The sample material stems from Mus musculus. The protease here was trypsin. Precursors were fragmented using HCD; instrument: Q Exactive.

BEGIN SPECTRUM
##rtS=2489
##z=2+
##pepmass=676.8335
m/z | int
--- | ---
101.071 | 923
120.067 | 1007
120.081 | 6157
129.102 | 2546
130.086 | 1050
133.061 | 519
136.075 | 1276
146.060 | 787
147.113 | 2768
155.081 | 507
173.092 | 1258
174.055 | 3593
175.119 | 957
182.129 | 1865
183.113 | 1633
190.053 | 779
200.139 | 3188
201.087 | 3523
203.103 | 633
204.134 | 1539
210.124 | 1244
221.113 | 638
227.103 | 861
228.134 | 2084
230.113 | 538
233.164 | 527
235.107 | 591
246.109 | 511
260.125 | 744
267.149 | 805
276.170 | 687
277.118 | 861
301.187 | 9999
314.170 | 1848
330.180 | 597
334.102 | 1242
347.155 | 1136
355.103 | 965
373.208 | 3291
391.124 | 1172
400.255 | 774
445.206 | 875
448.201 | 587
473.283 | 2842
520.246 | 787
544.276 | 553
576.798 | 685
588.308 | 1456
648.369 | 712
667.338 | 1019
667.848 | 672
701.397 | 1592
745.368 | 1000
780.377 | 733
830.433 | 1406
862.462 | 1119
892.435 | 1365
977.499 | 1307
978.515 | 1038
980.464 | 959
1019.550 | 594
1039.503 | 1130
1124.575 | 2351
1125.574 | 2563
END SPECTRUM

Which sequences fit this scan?
AELFFKEDPEK, probability 0.90

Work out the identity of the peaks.
147.11 [y1] | 373.21 [y3] | 745.37 [y6] | 892.44 [y7] | 1039.50 [y8] | 576.80 [y9++] | 201.09 [b2] | 314.17 [b3] | 980.46 [b8] | 129.10 [y1-H2O] | 130.09 [y1-NH3] | 173.09 [a2] | 120.08 [immonium F]

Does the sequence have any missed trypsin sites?
1 (after K6).